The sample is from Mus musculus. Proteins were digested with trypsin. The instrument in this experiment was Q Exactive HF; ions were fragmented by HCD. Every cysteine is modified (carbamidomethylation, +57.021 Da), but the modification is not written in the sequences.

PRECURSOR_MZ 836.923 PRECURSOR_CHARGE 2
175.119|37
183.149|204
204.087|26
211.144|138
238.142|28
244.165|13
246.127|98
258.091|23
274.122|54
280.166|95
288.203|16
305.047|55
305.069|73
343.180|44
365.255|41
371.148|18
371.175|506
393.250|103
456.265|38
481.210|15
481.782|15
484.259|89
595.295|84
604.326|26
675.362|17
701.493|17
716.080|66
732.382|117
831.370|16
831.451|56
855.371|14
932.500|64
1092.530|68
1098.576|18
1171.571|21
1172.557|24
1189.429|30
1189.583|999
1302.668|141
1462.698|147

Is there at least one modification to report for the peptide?
Modifications to report: none.

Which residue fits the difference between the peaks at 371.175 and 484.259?
That is a gap of 113.084, so it matches leucine or isoleucine (L/I) (residue mass 113.084).

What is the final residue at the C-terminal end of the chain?
Arginine (R)

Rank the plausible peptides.
PICLPCTVGANMALR (high)

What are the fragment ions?
175.119 is y1; 288.203 is y2; 604.326 is y5; 675.362 is y6; 732.382 is y7; 831.451 is y8; 932.500 is y9; 1092.530 is y10; 1189.583 is y11; 595.295 is y11^2; 1302.668 is y12; 1462.698 is y13; 211.144 is b2; 371.175 is b3; 484.259 is b4; 1171.571 is y11-H2O; 1172.557 is y11-NH3; 183.149 is a2; 343.180 is a3; 456.265 is a4; 246.127 is IC-CO internal; 258.091 is PC internal; 274.122 is IC internal

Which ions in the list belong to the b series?
b2, b3 and b4.

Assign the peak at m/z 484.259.
That peak, m/z 484.259, is b4: the first 4 residues (PICL), charge 1+.